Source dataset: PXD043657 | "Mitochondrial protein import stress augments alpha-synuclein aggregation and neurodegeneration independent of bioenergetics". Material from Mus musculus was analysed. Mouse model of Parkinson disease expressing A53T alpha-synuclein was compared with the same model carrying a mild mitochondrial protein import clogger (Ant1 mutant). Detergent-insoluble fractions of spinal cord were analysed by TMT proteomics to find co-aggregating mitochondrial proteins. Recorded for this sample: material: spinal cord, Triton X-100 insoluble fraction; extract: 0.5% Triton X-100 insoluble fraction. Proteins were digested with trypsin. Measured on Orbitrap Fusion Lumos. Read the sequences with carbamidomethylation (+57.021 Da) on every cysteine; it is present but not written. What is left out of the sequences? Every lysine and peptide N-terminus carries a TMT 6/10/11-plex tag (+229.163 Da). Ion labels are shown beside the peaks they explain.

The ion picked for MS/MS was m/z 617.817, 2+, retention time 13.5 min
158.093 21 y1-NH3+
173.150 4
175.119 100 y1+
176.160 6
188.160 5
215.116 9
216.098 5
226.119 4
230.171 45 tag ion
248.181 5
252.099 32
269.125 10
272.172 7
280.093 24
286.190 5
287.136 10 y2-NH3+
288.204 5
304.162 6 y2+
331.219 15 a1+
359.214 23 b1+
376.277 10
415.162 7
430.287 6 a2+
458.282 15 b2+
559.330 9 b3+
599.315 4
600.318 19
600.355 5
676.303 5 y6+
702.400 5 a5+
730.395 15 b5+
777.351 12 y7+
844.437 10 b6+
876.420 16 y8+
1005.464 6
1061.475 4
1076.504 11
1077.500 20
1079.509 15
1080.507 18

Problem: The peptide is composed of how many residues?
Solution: The peptide is 9 residues long.

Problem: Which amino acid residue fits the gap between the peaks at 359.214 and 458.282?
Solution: Gap of 99.068 observed, consistent with residue mass 99.068 for valine (V).

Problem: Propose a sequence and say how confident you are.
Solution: EVTGNNSER - almost certain

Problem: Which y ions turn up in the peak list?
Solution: y1, y2, y6, y7 and y8.